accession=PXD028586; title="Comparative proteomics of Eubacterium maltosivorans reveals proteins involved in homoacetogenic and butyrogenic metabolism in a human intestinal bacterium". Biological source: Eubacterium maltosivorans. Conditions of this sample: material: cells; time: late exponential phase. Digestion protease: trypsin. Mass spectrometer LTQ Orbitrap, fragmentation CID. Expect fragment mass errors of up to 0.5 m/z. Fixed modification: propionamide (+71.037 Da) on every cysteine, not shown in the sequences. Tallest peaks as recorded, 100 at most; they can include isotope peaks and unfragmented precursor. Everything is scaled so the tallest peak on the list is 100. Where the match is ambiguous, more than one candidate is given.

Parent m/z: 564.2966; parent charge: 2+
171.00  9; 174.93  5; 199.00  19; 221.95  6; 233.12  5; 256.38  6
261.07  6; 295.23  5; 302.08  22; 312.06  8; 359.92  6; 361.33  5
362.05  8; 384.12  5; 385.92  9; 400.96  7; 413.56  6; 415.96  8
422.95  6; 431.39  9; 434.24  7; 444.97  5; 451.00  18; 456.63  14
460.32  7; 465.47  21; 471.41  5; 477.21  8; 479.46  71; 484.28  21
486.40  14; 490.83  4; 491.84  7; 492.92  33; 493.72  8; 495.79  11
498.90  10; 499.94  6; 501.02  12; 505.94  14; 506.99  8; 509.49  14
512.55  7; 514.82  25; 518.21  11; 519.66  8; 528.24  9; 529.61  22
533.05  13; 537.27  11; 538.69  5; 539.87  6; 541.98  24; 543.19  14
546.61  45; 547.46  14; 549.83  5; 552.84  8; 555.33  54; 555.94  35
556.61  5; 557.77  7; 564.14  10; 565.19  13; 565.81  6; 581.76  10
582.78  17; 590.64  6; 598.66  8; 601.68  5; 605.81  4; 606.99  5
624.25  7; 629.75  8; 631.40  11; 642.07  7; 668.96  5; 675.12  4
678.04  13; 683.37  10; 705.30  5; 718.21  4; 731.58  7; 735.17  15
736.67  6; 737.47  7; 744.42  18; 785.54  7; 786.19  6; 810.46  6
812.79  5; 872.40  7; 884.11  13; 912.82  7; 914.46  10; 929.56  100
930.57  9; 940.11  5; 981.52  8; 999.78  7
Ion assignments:
y4	486.40
y6	744.42
y7	872.40
y8	929.56
y8^2	465.47
y9^2	514.82
b2	199.00
b9	981.52
precursor-H2O^2	555.33
y8 13C	930.57
Match: VVGQEEPIEK (95%)
Chemical formula: C49H82N12O18; Intensity explained: 23%; Backbone bonds with an ion: 6 of 9; Protein: Chaperone protein ClpB (clpB, A0A4P9C3N4); Taxon: Eubacterium maltosivorans; Observed mass: 1126.579 Da